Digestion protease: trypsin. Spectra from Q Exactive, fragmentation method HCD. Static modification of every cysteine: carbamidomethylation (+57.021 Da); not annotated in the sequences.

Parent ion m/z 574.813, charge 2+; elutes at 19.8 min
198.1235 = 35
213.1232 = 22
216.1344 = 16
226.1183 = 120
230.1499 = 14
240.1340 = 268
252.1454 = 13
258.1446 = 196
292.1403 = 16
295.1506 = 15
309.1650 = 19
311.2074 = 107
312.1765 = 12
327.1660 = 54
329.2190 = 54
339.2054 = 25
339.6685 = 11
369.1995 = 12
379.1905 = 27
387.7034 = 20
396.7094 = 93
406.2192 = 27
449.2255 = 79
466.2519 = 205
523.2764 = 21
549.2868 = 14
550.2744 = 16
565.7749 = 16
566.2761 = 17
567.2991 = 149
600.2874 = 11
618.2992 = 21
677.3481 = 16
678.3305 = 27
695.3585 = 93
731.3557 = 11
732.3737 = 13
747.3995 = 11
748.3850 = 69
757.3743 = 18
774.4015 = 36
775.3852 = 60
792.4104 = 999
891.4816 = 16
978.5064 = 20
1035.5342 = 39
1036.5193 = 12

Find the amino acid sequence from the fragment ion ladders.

The neutral mass is 1147.611 Da for the 2+ precursor at m/z 574.813.

y series from the C-terminal end, starting value H2O + H+ (19.018):
y2 312.1765: +293.1587 = a gap consistent with H + R
y3 369.1995: +57.0230 = G
y4 466.2519: +97.0524 = P
y5 567.2991: +101.0472 = T
y6 695.3585: +128.0594 = Q
y7 792.4104: +97.0519 = P
y8 891.4816: +99.0712 = V
y9 978.5064: +87.0248 = S
y10 1035.5342: +57.0278 = G
MH+ - last y ion: 113.08 = L/I

These singly charged ions give only part of the sequence: LGSVPQTPG<293.1587>. Mass does not tell L from I, so L stands for either.

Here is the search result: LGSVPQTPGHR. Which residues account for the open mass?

- HR: calculated 293.160, observed 293.1587
Total: 1147.610 Da calculated, 1147.611 Da from the precursor.

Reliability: firm, 99%
Fragment assignments:
mz,ion
198.1235,int(PQ-CO)
226.1183,int(PQ)
230.1499,a3
240.1340,b3-H2O
258.1446,b3
292.1403,int(PGH)
295.1506,y2-NH3
312.1765,y2
327.1660,int(PQT)
339.2054,b4-H2O
339.6685,y6-NH3(2+)
369.1995,y3
387.7034,y7-H2O(2+)
396.7094,y7(2+)
449.2255,y4-NH3
466.2519,y4
549.2868,y5-H2O
550.2744,y5-NH3
567.2991,y5
618.2992,int(PQTPGH)
677.3481,y6-H2O
678.3305,y6-NH3
695.3585,y6
774.4015,y7-H2O
775.3852,y7-NH3
792.4104,y7
891.4816,y8
978.5064,y9
1035.5342,y10